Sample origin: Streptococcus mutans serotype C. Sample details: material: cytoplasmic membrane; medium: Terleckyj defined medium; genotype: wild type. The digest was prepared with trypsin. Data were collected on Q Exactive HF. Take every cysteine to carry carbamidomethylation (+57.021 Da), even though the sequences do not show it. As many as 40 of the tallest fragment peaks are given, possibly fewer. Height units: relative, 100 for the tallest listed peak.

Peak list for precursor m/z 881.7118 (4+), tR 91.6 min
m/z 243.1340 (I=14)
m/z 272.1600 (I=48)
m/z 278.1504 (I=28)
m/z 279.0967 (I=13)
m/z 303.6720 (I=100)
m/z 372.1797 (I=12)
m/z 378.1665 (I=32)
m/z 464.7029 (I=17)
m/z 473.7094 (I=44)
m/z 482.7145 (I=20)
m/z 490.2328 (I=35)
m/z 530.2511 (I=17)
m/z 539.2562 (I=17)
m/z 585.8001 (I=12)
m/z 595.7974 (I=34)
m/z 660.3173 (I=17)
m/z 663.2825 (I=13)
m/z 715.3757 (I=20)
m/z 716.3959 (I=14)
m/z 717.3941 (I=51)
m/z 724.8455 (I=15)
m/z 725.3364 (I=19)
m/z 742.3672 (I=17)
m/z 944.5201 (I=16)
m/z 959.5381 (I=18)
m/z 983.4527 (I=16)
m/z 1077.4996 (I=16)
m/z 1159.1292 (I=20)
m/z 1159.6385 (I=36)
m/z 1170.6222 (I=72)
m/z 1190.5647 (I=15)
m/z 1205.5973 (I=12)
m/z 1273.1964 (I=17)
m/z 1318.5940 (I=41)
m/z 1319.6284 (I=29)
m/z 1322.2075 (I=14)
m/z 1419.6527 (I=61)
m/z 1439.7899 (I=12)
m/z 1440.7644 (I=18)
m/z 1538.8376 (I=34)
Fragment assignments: b3 = 272.1600, y2 = 278.1504, int VYD = 378.1665, y4 = 490.2328, b6-H2O = 663.2825, y6 = 715.3757, y8 = 944.5201, y21^2+ = 1159.1292, y21^2+ iso1 = 1159.6385, y10 = 1170.6222, y24^2+ = 1322.2075, y13 = 1439.7899, y14 = 1538.8376
Candidate: TAVYDMAEVNLSEVNIHVVGIVPEKTPKPDMK (90%)
Chemical formula: C156H255N39O49S2 | Error: +2.2 ppm | Intensity explained: 36% | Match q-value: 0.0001 | Source protein: Asp23/Gls24 family envelope stress response protein (IGS65_009225, A0AAX1K5B7) | Residues: 88-119 | Residues whose order the peaks leave open: T1-V3, Y4-E8, V9-L11, S12-V18, G20-V22, P23-E24, K25-T26, P27-K28, P29-D30, M31-K32